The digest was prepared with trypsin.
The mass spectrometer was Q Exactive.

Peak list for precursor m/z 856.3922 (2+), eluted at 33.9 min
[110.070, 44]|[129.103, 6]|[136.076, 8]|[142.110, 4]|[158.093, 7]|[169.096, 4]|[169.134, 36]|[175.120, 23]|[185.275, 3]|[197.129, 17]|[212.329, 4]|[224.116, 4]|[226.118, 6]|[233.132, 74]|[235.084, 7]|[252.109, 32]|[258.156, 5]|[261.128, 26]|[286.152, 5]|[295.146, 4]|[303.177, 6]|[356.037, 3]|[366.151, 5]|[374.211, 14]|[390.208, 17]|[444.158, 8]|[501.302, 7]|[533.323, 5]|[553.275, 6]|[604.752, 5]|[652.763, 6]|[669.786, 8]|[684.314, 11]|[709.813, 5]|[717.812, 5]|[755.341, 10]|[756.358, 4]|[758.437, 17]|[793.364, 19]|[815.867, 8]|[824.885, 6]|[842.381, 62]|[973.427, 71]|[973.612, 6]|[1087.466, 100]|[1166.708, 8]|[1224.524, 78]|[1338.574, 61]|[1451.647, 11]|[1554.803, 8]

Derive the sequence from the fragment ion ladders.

In neutral form, the 2+ precursor at m/z 856.3922 has a mass of 1710.770 Da.

Stepping through the y ions from the C-terminus, beginning from water plus a proton (19.018):
y1 175.120: +156.102 = R
y2 303.177: +128.057 = Q
y3 390.208: +87.031 = S
y4 553.275: +163.067 = Y
y5 684.314: +131.039 = M
y6 755.341: +71.027 = A
y7 842.381: +87.040 = S
y8 973.427: +131.046 = M
y9 1087.466: +114.039 = N
y10 1224.524: +137.058 = H
y11 1338.574: +114.050 = N
y12 1451.647: +113.073 = L/I
Subtract the last y ion from the whole peptide (MH+): 260.13 = a gap (could be L/I + M(+15.99), or P + Y, in either order)

The b series goes from the N-terminus, and its starting value is a proton (1.007):
b2 261.128: +260.121 = a gap (could be L/I + M(+15.99), or P + Y, in either order)
b3 374.211: +113.083 = L/I

These steps get as far as [260.121]LNHNMSAMYSQR, leaving the gaps open. L stands for leucine or isoleucine, which have the same mass.

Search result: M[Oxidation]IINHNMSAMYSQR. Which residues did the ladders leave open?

- M[Oxidation]I: calculated 260.119, observed 260.121
Whole peptide: calculated 1710.764 Da, measured 1710.770.

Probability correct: 99%
Assignments:
| m/z | ion |
|---|---|
| 1087.47 | y9+ |
| 1224.52 | y10+ |
| 233.13 | a2+ |
| 973.43 | y8+ |
| 842.38 | y7+ |
| 1338.57 | y11+ |
| 110.07 | immonium H |
| 252.11 | int. NH |
| 261.13 | b2+ |
| 175.12 | y1+ |
| 197.13 | b2-CH4SO+ |
| 390.21 | y3+ |
| 374.21 | b3+ |
| 684.31 | y5+ |
| 1451.65 | y12+ |
| 755.34 | y6+ |
| 136.08 | immonium Y |
| 669.79 | y11++ |
| 158.09 | y1-NH3+ |
| 553.28 | y4+ |
| 303.18 | y2+ |
| 717.81 | y12-NH3++ |
| 286.15 | y2-NH3+ |
| 366.15 | int. NHN |
| 224.12 | int. NH-CO |